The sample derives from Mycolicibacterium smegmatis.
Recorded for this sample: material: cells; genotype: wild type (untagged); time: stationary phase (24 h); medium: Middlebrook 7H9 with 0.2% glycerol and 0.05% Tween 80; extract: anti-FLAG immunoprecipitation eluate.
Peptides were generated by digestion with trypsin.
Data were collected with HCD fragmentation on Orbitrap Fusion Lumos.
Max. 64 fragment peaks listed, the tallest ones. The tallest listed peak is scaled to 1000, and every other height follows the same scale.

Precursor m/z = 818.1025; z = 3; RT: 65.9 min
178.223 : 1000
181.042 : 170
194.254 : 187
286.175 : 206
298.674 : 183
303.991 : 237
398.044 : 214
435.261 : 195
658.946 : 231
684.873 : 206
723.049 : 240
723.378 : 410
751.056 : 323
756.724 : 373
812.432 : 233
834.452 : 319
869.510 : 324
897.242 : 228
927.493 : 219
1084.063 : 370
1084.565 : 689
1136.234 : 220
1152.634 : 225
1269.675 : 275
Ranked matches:
1. LATPDTSVADLVGDIDPIKVAEGR (prob. 90%)
PTMs: none; Monoisotopic mass: 2451.2857 Da; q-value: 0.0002; Neutral mass: 2451.286 Da
Interpreted peaks: 286.175 [b3], 435.261 [y8^2], 684.873 [y13^2], 756.724 [y22^3], 812.432 [precursor-17^3], 834.452 [y16^2], 869.510 [y8], 927.493 [y18^2], 1084.063 [y21^2], 1084.565 [b11], 1269.675 [y12]